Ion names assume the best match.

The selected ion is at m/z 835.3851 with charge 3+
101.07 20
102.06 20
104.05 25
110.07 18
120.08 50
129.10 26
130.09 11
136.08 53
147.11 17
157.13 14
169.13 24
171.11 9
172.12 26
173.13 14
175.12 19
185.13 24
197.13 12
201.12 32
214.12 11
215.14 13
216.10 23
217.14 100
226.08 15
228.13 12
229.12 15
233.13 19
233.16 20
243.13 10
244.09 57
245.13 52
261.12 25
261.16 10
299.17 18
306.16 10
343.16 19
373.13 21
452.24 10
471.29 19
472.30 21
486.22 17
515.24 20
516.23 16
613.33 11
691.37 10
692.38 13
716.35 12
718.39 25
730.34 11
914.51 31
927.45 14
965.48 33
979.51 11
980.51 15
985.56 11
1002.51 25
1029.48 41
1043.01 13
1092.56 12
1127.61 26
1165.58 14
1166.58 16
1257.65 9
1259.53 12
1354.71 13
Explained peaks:
| m/z | ion |
|---|---|
| 175.12 | y1 |
| 516.23 | y4 |
| 716.35 | y6 |
| 1029.48 | y9 |
| 515.24 | y9++ |
| 1259.53 | y11 |
| 245.13 | b2 |
| 730.34 | b6 |
| 452.24 | y4-CH4SO |
| 965.48 | y9-CH4SO |
| 217.14 | a2 |
| 373.13 | int. NEE |
| 486.22 | int. INEE |
| 102.06 | Imm-E |
| 104.05 | Imm-M |
| 110.07 | Imm-H |
Matches:
  MIINEELMASLDDPSETVGM(+15.99)HR [90%]
Modified residues: oxidation on M20
Formula: C103H170N28O38S3
Error: -2.3 ppm
Intensity explained: 32%
Bond coverage: 7 of 21
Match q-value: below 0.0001
Protein: Eukaryotic translation initiation factor 3 subunit C (eIF3c, A1ZAX1)
Position in protein: 791-812
Protein's organism: Drosophila melanogaster
Order not shown by the fragments: M1-I2, I3-E6, L7-L11, P14-E16, T17-V18, G19-H21

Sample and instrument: This sample is of Drosophila melanogaster origin. The proteins had been digested by trypsin. The instrument was Q Exactive, and the fragmentation method was HCD.